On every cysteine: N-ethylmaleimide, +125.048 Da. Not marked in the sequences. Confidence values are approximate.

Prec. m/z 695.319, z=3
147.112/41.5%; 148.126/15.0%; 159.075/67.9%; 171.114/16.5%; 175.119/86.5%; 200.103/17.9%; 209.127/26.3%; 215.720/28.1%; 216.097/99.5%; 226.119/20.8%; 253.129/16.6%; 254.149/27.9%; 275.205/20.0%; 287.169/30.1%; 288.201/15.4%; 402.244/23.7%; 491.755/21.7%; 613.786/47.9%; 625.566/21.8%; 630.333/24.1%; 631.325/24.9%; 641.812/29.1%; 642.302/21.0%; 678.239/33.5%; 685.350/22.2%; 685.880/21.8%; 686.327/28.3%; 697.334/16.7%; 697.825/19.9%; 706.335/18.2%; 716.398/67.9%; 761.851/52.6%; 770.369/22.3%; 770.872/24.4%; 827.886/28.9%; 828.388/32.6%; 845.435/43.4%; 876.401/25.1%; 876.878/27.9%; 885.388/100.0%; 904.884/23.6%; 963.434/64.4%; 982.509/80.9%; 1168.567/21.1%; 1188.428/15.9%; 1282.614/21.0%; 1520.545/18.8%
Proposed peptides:
1. SAGVDDQENWHEGKENIR | confident
Elemental formula: C86H130N28O33 | Calculated mass: 2082.9355 Da | Taxon: Rattus norvegicus | Residues the ladder does not order: S1-A2, G13-E15
Ion assignments:
159.075: b2
175.119: y1
216.097: b3
288.201: y2
402.244: y3
491.755: y8++
641.812: y10++
697.334: y11-H2O++
697.825: y11-NH3++
706.335: y11++
716.398: y6
761.851: y12-NH3++
770.369: y12++
770.872: y12++ isotope
827.886: y13++
828.388: y13++ isotope
845.435: y7
876.401: y14-H2O++
876.878: y14-NH3++
885.388: y14++
963.434: y16++
982.509: y8
1168.567: y9
1282.614: y10

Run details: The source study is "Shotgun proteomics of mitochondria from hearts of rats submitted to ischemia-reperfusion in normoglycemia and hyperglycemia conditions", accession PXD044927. Organism of origin: Rattus norvegicus. The proteins had been digested by trypsin. MS used: Q Exactive HF.